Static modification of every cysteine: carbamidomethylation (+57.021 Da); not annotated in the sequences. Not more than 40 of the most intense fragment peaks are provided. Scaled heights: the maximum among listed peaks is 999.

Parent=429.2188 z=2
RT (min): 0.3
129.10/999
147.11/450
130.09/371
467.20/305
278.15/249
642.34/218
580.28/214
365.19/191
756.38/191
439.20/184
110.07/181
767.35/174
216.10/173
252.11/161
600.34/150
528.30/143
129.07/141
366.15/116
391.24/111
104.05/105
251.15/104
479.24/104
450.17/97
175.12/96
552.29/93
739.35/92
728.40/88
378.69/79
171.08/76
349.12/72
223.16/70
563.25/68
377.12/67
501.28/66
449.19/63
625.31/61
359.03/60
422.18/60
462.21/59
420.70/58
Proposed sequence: TNNHIMK (0.99)
Modifications: none
Theoretical neutral mass: 856.4225 Da
Mass error: +0.6 ppm
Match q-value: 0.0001
Protein match: Heparin cofactor 2 (SERPIND1, P05546)
Ion assignments: M immonium at 104.05 | H immonium at 110.07 | y1-H2O at 129.10 | y1-NH3 at 130.09 | y1 at 147.11 | b2 at 216.10 | internal-HI-CO at 223.16 | internal-HI at 251.15 | internal-NH at 252.11 | y2 at 278.15 | internal-NHI at 365.19 | internal-NNH at 366.15 | y6^2+ at 378.69 | y3 at 391.24 | precursor-NH3^2+ at 420.70 | a4 at 439.20 | b4-H2O at 449.19 | b4-NH3 at 450.17 | b4 at 467.20 | internal-NNHI at 479.24 | y4 at 528.30 | a5 at 552.29 | b5-NH3 at 563.25 | b5 at 580.28 | y5-NH3 at 625.31 | y5 at 642.34 | y6-NH3 at 739.35 | y6 at 756.38

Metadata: The sample was obtained from Homo sapiens. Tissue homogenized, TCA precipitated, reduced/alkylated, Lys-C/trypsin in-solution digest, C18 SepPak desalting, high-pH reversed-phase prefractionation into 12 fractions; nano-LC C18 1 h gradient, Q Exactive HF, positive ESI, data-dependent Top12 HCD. Conditions of this sample: material: right atrium biopsy; clinical group: mitral valve regurgitation; fraction: 2. Peptides were produced with trypsin as the protease. Ions fragmented via HCD.